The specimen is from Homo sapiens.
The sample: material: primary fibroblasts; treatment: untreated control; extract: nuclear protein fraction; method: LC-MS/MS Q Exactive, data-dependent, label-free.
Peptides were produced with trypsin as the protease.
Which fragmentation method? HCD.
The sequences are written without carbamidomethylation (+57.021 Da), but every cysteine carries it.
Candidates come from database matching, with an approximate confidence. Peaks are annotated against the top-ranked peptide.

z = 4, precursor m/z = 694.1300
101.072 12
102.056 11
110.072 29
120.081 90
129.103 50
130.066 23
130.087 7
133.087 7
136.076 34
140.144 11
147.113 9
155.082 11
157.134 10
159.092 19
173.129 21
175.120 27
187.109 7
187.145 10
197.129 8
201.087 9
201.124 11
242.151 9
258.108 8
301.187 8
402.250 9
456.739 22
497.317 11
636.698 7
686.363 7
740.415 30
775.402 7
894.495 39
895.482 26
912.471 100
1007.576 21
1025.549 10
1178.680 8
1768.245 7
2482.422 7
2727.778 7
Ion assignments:
175.120	y1
402.250	y4
686.363	y6
912.471	y8
456.739	y8(2+)
1025.549	y9
497.317	b4
740.415	b6
894.495	b8
1007.576	b9
155.082	internal-GP
201.087	internal-EA
242.151	internal-LQ
258.108	internal-QE
101.072	immonium Q
102.056	immonium E
110.072	immonium H
120.081	immonium F
159.092	immonium W
Proposed sequence: RLVQWGPGLVALQEAEIPEHFGAVR isolated at M+1 (confidence 0.90)
Modifications: none; Elemental formula: C127H198N36O34; Calculated mass: 2771.4871 Da; Matched intensity: 62%; From protein: Echinoderm microtubule-associated protein-like 3 (EML3, Q32P44); Residues: 537-561; Taxon: Homo sapiens; Observed mass: 2772.491 Da (M+1 peak); Order not shown by the fragments: R1-Q4, W5-G6, P7-G8, V10-E16, P18-E19, H20-F21, G22-V24